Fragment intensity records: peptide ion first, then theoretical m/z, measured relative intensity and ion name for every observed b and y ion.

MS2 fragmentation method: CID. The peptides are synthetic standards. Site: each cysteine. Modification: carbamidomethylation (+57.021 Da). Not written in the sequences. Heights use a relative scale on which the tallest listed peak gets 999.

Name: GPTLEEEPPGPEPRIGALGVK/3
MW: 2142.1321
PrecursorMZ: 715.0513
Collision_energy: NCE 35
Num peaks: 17
256.1292 10 b3
369.2133 20 b4
455.7953 50 y9²⁺
498.2558 40 b5
568.8430 20 y11²⁺
597.3537 20 y12²⁺
627.2985 30 b6
645.8801 60 y13²⁺
694.4064 999 y14²⁺
756.3410 90 b7
758.9277 180 y15²⁺
823.4490 420 y16²⁺
853.3938 10 b8
887.9703 519 y17²⁺
944.5124 190 y18²⁺
995.0362 90 y19²⁺
999.0206 10 b20²⁺

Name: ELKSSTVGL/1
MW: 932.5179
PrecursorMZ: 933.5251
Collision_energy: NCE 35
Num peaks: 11
288.1918 10 y3
371.2289 70 b3
458.2609 150 b4
476.2715 30 y5
545.2930 100 b5
563.3035 60 y6
646.3406 150 b6
691.3985 759 y7
745.4091 999 b7
802.4305 240 b8
804.4825 160 y8

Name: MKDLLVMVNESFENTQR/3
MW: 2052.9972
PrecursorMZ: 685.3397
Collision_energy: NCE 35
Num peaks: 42
260.1427 50 b2
301.1725 20 b5²⁺
303.1775 110 y2
324.1590 20 y5²⁺
375.1697 30 b3
397.6932 210 y6²⁺
404.2252 190 y3
416.2270 30 b7²⁺
441.2092 140 y7²⁺
465.7612 110 b8²⁺
488.2537 130 b4
505.7305 40 y8²⁺
518.2681 440 y4
522.7827 70 b9²⁺
562.7520 370 y9²⁺
587.3040 260 b10²⁺
601.3378 310 b5
612.2862 340 y10²⁺
630.8199 300 b11²⁺
647.3107 639 y5
677.8065 719 y11²⁺
700.4062 999 b6
704.3542 90 b12²⁺
727.3406 260 y12²⁺
768.8755 100 b13²⁺
783.8827 70 y13²⁺
794.3792 549 y6
825.8969 110 b14²⁺
831.4467 430 b7
840.4247 30 y14²⁺
876.4208 40 b15²⁺
881.4112 509 y7
897.9382 50 y15²⁺
930.5151 330 b8
940.4501 100 b16²⁺
961.9857 20 y16²⁺
1010.4537 150 y8
1044.5580 70 b9
1124.4967 210 y9
1173.6006 50 b10
1223.5651 80 y10
1260.6327 30 b11

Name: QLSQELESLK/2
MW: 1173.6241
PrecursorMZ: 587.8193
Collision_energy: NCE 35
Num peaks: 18
242.1499 180 b2
260.1969 90 y2
329.1819 90 b3
347.2289 879 y3
423.7320 190 y7²⁺
457.2405 30 b4
467.2480 649 y8²⁺
476.2715 909 y4
523.7900 30 y9²⁺
589.3555 50 y5
699.3672 40 b6
718.3981 999 y6
828.4098 90 b7
846.4567 220 y7
915.4418 40 b8
933.4888 969 y8
1028.5259 60 b9
1046.5729 30 y9

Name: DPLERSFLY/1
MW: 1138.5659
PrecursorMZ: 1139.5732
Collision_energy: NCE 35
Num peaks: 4
685.3668 30 y5
927.4935 20 y7
958.4993 20 b8
1024.5463 999 y8